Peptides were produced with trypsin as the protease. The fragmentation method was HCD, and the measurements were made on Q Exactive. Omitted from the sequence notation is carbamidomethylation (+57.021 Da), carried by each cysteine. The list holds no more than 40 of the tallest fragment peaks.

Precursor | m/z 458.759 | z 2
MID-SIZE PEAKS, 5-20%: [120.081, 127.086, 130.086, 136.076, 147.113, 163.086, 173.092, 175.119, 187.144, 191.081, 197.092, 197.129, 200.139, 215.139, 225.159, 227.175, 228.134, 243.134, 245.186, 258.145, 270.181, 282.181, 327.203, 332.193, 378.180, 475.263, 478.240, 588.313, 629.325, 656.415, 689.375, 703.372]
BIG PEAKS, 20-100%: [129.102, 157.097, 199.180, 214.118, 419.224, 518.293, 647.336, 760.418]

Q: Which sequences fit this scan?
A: [+43.0058]-IIEVSGQK (0.85); alternatively something else (0.15)

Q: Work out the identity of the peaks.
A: 129.102 is a1, 130.086 is y1-NH3, 147.113 is y1, 157.097 is b1, 215.139 is int. IE-CO, 243.134 is int. IE, 258.145 is y2-NH3, 270.181 is b2, 332.193 is y3, 419.224 is y4, 518.293 is y5, 629.325 is y6-H2O, 647.336 is y6, 760.418 is y7

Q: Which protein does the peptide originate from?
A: Ras-related protein Rab-14 (RAB14, P61106), residues 52 to 59.